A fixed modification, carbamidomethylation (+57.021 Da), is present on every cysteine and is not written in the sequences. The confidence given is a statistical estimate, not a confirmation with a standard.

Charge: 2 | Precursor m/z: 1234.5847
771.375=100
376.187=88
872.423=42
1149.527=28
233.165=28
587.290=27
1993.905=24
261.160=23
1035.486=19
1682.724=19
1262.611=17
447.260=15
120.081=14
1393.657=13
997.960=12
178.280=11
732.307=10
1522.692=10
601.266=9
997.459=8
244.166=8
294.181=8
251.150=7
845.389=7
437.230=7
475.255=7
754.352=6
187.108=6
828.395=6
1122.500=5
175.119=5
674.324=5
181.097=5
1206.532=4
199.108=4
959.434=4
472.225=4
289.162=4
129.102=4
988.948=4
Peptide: FIDVPTLCEMLNYTPSPSNNR [99%]
Modified residues: only the fixed ones | Chemical formula: C107H166N28O35S2 | Precursor mass error: +1.5 ppm | Intensity explained: 88% | Bond coverage: 15 of 20 | Protein: Mannose-6-phosphate isomerase (Mpi, Q924M7) | Residues: 302-322 | Order not fixed by the main ion series: F1-I2, P5-L7, P17-N19
Fragment assignments:
- immonium F, 120.081
- y1, 175.119
- int(PT-H2O), 181.097
- int(PT), 199.108
- a2, 233.165
- b2, 261.160
- y2, 289.162
- b3, 376.187
- a4, 447.260
- y4-H2O, 472.225
- b4, 475.255
- y5, 587.290
- int(PTLCE), 601.266
- y6, 674.324
- int(PTLCEM), 732.307
- y7-NH3, 754.352
- y7, 771.375
- y8, 872.423
- y17-NH3^2, 988.948
- y17^2, 997.459
- y17^2 M+1, 997.960
- y9, 1035.486
- y10, 1149.527
- y11, 1262.611
- y12, 1393.657
- y13, 1522.692
- y14, 1682.724
- y17, 1993.905

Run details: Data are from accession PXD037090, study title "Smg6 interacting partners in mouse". Sample organism: Mus musculus. Sample conditions: material: chromatoid body from testis; genotype: Smg6 germ-cell conditional knockout (Ngn3-Cre); extract: DDX4 immunoprecipitation (chromatoid body isolation). The digest was prepared with trypsin. These are HCD spectra acquired on LTQ Orbitrap Elite.